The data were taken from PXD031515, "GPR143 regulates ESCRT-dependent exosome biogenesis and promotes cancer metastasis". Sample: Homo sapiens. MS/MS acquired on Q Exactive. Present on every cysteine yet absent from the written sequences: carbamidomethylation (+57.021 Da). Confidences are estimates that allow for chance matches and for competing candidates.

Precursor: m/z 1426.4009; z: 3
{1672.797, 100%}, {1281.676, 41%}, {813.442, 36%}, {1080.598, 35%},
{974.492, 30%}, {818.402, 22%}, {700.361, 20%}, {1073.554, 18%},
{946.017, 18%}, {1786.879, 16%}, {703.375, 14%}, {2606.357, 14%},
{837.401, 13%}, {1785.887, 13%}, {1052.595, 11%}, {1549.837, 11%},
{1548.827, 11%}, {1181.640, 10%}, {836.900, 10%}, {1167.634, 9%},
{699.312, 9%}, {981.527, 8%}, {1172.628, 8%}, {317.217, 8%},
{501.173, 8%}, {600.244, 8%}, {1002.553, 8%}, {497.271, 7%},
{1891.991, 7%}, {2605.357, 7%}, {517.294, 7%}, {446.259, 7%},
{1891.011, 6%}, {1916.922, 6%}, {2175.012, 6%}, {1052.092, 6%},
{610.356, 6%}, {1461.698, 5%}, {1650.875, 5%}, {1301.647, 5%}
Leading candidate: RLDISDLPAVSNPGLTQILVEEMLPNCEVVGVDWAEGLK, probability 0.99
Elemental formula: C188H306N48O61S2
Monoisotopic mass: 4276.1759 Da
Intensity explained: 96%
Ion assignments:
  317.217 y3
  446.259 y4
  497.271 internal-PGLTQ
  501.173 internal-PNCE
  517.294 y5
  600.244 internal-PNCEV
  610.356 internal-PGLTQI
  699.312 internal-PNCEVV
  700.361 b6
  703.375 y6
  813.442 b7
  818.402 y7
  836.900 y15 2+
  837.401 y15 2+ isotope
  946.017 b18 2+
  974.492 y9
  981.527 b9
  1002.553 b19 2+
  1052.092 b20 2+
  1052.595 a10
  1073.554 y10
  1080.598 b10
  1167.634 b11
  1172.628 y11
  1281.676 b12
  1461.698 y13
  1548.827 b15
  1549.837 b15 isotope
  1672.797 y15
  1785.887 y16
  1786.879 y16 isotope
  1891.011 b18
  1891.991 b18 isotope
  1916.922 y17
  2175.012 y19
  2605.357 b24
  2606.357 b24 isotope